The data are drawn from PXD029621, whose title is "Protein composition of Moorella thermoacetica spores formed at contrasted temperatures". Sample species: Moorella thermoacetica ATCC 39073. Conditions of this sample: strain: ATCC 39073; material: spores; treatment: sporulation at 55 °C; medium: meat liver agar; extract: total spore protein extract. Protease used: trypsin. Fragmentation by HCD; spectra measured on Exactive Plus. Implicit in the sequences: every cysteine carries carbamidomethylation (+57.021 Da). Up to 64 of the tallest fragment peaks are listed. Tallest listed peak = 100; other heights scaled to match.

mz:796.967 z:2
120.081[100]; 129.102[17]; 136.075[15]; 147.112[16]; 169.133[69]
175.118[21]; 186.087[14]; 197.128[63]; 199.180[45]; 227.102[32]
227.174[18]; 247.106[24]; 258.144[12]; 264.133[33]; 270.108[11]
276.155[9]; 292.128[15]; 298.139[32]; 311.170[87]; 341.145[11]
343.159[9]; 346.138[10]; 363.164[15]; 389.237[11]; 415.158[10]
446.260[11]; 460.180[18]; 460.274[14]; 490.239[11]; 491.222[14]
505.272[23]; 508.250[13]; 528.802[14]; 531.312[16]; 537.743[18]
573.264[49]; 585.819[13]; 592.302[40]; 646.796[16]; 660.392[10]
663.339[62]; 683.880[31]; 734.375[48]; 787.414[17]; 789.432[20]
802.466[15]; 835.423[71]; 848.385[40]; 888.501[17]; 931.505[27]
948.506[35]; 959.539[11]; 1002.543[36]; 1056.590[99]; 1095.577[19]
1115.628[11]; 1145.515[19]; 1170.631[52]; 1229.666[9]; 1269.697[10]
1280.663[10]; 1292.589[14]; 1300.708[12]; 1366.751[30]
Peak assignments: y1 147.112, y2 276.155, y4 446.260, y6 660.392, y7 789.432, y8 888.501, y9 959.539, y10 1056.590, y10++ 528.802, y11 1170.631, y11++ 585.819, y12 1269.697, y13 1366.751, y13++ 683.880, b2 227.174, y1-H2O 129.102, y2-H2O 258.144, a2 199.180, internal-PVN 311.170
Peptide call: IIPVNPAVETILGEK, 0.98
Modifications: none
Chemical formula: C73H125N17O22
Measured neutral mass: 1591.919 Da
Order taken from the database: T10-I11, L12-G13
Another precursor seems to contribute: QHLEPGDAPEAFFLTAASSATAR, charge 3, m/z 796.39; its peaks: y1 175.118, y5 505.272, b4 508.250, y6 592.302, y7 663.339, y8 734.375, y9 835.423, b8 848.385, y10 948.506, y11 1095.577, b11 1145.515, b12 1292.589